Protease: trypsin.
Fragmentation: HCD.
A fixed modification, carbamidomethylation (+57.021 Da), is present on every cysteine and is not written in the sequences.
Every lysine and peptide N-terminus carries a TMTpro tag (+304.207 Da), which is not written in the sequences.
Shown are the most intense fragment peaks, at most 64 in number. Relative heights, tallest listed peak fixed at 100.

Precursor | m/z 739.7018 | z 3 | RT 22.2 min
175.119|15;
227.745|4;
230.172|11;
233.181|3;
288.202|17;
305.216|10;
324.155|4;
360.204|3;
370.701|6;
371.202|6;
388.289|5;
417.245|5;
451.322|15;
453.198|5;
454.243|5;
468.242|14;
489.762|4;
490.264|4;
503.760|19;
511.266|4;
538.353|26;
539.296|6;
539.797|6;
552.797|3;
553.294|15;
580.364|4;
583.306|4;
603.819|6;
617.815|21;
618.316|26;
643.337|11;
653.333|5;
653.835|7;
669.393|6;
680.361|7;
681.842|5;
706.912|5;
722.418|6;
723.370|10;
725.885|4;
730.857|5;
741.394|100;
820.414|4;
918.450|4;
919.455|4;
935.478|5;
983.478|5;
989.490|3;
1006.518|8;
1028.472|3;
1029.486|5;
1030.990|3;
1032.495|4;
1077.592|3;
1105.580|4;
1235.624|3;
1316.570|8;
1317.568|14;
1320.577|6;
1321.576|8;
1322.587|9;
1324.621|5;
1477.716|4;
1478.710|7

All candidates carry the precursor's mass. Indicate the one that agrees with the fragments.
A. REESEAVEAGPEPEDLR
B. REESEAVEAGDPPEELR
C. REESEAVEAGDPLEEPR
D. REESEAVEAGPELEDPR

The peptide is REESEAVEAGDPPEELR (B).

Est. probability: 99%
Ions assigned:
- 618.32: b8 2+ isotope
- 617.82: b8 2+
- 503.76: b6 2+
- 288.20: y2
- 175.12: y1
- 553.29: b7 2+
- 468.24: b5 2+
- 643.34: y5
- 723.37: y6-NH3
- 305.22: intact tag
- 1006.52: b6
- 1478.71: b11 isotope
- 653.84: b9 2+ isotope
- 370.70: y6 2+
- 453.20: PPEE internal
- 935.48: b5
- 653.33: b9 2+
- 417.25: y3
- 983.48: y9
- 681.84: b10 2+
- 1477.72: b11
- 1105.58: b7
- 324.16: PPE internal
- 919.46: b5-NH3 isotope
- 918.45: b5-NH3
- 989.49: b6-NH3
- 360.20: b3 2+
- 1077.59: a7